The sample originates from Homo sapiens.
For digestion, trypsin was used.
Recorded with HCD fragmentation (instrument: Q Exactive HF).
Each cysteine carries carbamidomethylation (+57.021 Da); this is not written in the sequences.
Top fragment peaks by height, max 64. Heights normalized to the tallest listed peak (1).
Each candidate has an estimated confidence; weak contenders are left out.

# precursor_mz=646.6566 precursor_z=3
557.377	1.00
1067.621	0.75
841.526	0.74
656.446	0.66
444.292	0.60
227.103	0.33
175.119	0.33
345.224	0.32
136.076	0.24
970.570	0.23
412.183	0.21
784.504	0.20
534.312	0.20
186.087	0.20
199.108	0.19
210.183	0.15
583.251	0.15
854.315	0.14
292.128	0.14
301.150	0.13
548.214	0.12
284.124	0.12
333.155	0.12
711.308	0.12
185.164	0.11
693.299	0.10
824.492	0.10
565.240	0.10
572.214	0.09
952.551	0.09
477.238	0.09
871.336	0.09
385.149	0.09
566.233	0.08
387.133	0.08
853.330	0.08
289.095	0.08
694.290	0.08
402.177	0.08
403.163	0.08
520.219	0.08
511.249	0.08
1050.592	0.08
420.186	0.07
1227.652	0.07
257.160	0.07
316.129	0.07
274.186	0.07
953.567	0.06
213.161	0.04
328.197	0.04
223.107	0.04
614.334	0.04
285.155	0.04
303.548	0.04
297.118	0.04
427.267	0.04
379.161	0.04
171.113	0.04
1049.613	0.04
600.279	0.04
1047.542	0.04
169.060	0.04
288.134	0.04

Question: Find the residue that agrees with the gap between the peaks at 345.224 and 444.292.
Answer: Measured gap 99.068 versus residue mass 99.068: a match to valine (V).

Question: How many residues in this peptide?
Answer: 17 amino acid residues.

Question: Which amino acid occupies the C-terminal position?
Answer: Arginine, symbol R.

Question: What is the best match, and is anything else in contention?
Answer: QGFSYQCPQ[+0.9840]GQVIVAVR
Confidence in the match: almost certain

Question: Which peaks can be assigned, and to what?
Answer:
- 136.076: imm(Y)
- 169.060: b2-NH3
- 171.113: internal-VA
- 175.119: y1
- 185.164: internal-VI-CO
- 186.087: b2
- 199.108: internal-PQ[+0.9840]-CO
- 213.161: internal-VI
- 227.103: internal-PQ[+0.9840]
- 257.160: y2-NH3
- 274.186: y2
- 284.124: internal-PQ[+0.9840]G
- 285.155: internal-GQV
- 289.095: internal-QC
- 292.128: internal-YQ
- 316.129: b3-NH3
- 328.197: y3-NH3
- 333.155: b3
- 345.224: y3
- 379.161: internal-SYQ
- 387.133: internal-CPQ[+0.9840]
- 402.177: b4-H2O
- 403.163: b4-NH3
- 412.183: internal-PQ[+0.9840]GQ
- 420.186: b4
- 427.267: y4-NH3
- 444.292: y4
- 511.249: internal-PQ[+0.9840]GQV
- 534.312: y10++
- 557.377: y5
- 565.240: b5-H2O
- 583.251: b5
- 614.334: y11++
- 656.446: y6
- 693.299: b6-H2O
- 694.290: b6-NH3
- 711.308: b6
- 784.504: y7
- 824.492: y8-NH3
- 841.526: y8
- 853.330: b7-H2O
- 854.315: b7-NH3
- 871.336: b7
- 970.570: y9
- 1050.592: y10-NH3
- 1067.621: y10
- 1227.652: y11

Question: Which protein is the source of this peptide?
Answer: Dermatopontin (DPT, Q07507), residues 44 to 60.

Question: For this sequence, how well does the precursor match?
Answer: The error is +0.7 ppm relative to the theoretical m/z of 646.6561.